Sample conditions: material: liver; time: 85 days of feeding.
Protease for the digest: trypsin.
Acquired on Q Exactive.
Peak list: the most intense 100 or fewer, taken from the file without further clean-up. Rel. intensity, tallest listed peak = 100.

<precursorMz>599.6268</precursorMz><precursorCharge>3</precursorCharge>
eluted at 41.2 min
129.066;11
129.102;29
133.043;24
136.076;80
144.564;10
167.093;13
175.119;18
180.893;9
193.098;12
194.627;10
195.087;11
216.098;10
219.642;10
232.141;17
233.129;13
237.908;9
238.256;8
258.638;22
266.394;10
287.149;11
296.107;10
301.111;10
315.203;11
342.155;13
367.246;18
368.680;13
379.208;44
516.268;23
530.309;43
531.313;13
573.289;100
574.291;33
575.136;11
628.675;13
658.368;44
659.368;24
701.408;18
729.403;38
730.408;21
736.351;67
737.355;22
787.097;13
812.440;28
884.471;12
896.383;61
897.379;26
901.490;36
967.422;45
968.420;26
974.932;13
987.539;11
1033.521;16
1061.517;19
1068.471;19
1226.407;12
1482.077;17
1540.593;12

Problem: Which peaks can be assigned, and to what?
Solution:
175.12 → y1
232.14 → y2
379.21 → y3
516.27 → y4
258.64 → y4^2
573.29 → y5
287.15 → y5^2
736.35 → y6
368.68 → y6^2
896.38 → y7
967.42 → y8
1068.47 → y9
367.25 → b3
530.31 → b4
658.37 → b5
729.40 → b6
901.49 → b8
1061.52 → b9
812.44 → b7-H2O
884.47 → b8-NH3
701.41 → a6
1033.52 → a9
167.09 → internal GH-CO
195.09 → internal GH
342.16 → internal GHF
133.04 → Imm-C(cam)
136.08 → Imm-Y
531.31 → b4 iso1
574.29 → y5 iso1
659.37 → b5 iso1
730.41 → b6 iso1
737.36 → y6 iso1
897.38 → y7 iso1
968.42 → y8 iso1

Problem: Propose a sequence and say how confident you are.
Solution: RPIYQATAC[Carbamidomethyl]YGHFGR, 99%